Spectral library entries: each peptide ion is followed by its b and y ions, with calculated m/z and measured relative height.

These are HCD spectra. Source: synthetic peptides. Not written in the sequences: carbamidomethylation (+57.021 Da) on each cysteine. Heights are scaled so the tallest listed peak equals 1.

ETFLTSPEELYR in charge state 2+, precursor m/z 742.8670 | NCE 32
    (175.119, 0.130) "y1"
    (231.098, 0.130) "b2"
    (338.182, 0.030) "y2"
    (378.166, 0.160) "b3"
    (403.706, 0.070) "y6++"
    (451.266, 0.080) "y3"
    (491.250, 0.040) "b4"
    (580.309, 0.080) "y4"
    (678.346, 0.030) "y11++"
    (709.352, 0.030) "y5"
    (806.404, 0.650) "y6"
    (893.436, 0.630) "y7"
    (994.484, 1.000) "y8"
    (1107.568, 0.330) "y9"
    (1254.636, 0.130) "y10"

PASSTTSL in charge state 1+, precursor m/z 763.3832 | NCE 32
    (169.097, 0.140) "b2"
    (219.134, 0.190) "y2"
    (256.129, 1.000) "b3"
    (320.182, 0.150) "y3"
    (343.161, 0.690) "b4"
    (421.229, 0.070) "y4"
    (444.209, 0.160) "b5"
    (508.261, 0.060) "y5"
    (545.257, 0.180) "b6"
    (632.289, 0.080) "b7"

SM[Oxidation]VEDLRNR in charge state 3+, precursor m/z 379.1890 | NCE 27
    (175.119, 0.020) "y1"
    (235.075, 0.100) "b2"
    (279.677, 1.000) "y4++"
    (289.162, 0.020) "y2"
    (334.143, 0.020) "b3"
    (337.191, 0.050) "y5++"
    (401.712, 0.140) "y6++"
    (451.246, 0.760) "y7++"
    (524.764, 0.070) "y8++"

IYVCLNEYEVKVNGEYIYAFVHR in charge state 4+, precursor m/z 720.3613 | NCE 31
    (175.119, 0.330) "y1"
    (277.155, 0.850) "b2"
    (279.661, 0.030) "y4++"
    (312.178, 0.160) "y2"
    (315.180, 0.040) "y5++"
    (376.223, 0.090) "b3"
    (396.711, 0.150) "y6++"
    (411.246, 0.180) "y3"
    (453.253, 0.070) "y7++"
    (534.785, 0.030) "y8++"
    (558.315, 0.520) "y4"
    (627.817, 0.030) "y10++"
    (629.352, 0.610) "y5"
    (649.338, 0.040) "b5"
    (706.350, 0.030) "b11++"
    (744.036, 0.050) "y18+++"
    (763.381, 0.060) "b6"
    (781.730, 0.040) "y19+++"
    (792.415, 1.000) "y6"
    (798.420, 0.190) "y13++"
    (835.074, 0.050) "y20+++"
    (847.954, 0.100) "y14++"
    (892.423, 0.080) "b7"
    (905.499, 0.260) "y7"
    (905.938, 0.030) "b15++"
    (922.451, 0.030) "y22+++"
    (987.469, 0.150) "b16++"
    (994.007, 0.100) "y16++"
    (1044.011, 0.020) "b17++"
    (1058.529, 0.090) "y17++"
    (1068.562, 0.170) "y8"
    (1115.550, 0.220) "y18++"
    (1172.092, 0.120) "y19++"
    (1197.605, 0.040) "y9"
    (1252.107, 0.070) "y20++"
    (1254.627, 0.070) "y10"
    (1368.670, 0.140) "y11"
    (1467.738, 0.080) "y12"
    (1595.833, 0.020) "y13"